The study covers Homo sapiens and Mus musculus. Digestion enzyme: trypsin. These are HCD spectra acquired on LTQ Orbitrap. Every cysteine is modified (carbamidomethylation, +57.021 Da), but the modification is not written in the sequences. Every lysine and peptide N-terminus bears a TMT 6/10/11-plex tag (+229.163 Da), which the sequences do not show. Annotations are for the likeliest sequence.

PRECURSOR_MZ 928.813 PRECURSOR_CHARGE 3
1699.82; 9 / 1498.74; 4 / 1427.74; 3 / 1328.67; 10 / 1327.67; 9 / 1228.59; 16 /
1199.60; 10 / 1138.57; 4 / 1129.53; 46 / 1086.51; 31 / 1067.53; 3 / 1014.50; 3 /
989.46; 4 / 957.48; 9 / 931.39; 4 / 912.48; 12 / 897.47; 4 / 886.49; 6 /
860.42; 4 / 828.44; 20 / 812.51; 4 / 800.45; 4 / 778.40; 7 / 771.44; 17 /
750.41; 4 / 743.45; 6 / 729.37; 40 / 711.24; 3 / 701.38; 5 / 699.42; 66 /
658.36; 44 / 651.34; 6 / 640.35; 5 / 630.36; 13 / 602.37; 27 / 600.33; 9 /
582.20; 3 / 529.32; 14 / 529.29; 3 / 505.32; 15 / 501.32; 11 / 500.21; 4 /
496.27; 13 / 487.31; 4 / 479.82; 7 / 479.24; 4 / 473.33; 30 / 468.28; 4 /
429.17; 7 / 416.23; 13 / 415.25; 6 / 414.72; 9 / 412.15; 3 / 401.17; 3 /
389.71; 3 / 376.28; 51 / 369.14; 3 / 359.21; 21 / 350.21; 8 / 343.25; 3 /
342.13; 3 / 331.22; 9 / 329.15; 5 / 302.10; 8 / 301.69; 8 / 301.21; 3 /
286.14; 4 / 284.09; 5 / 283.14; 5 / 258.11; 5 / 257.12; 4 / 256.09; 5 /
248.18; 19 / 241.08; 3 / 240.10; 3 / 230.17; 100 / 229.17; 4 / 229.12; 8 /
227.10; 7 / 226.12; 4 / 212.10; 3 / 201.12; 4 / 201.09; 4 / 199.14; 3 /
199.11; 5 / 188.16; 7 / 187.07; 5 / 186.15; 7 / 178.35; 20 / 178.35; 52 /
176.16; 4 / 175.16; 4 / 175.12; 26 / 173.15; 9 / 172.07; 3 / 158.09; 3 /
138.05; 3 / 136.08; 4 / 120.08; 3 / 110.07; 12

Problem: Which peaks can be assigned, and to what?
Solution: 376.28 (y1); 505.32 (y2); 602.37 (y3); 301.69 (y3^2); 699.42 (y4); 350.21 (y4^2); 812.51 (y5); 415.25 (b2); 529.29 (b4); 600.33 (b5); 729.37 (b6); 828.44 (b7); 957.48 (b8); 1014.50 (b9); 1129.53 (b10); 1228.59 (b11); 1327.67 (b12); 1699.82 (b16); 487.31 (y2-18); 701.38 (a6); 800.45 (a7); 240.10 (internal-GAE-18); 258.11 (internal-GAE); 284.09 (internal-EGD-18); 286.14 (internal-VEG); 302.10 (internal-EGD); 401.17 (internal-VEGD); 230.17 (intact tag); 1328.67 (b12 13C)

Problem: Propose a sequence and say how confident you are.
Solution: {"GQGGAEVEGDVVVEGSGESLPPEK": "confident"}

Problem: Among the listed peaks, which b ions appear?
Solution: b2, b4, b5, b6, b7, b8, b9, b10, b11, b12 and b16.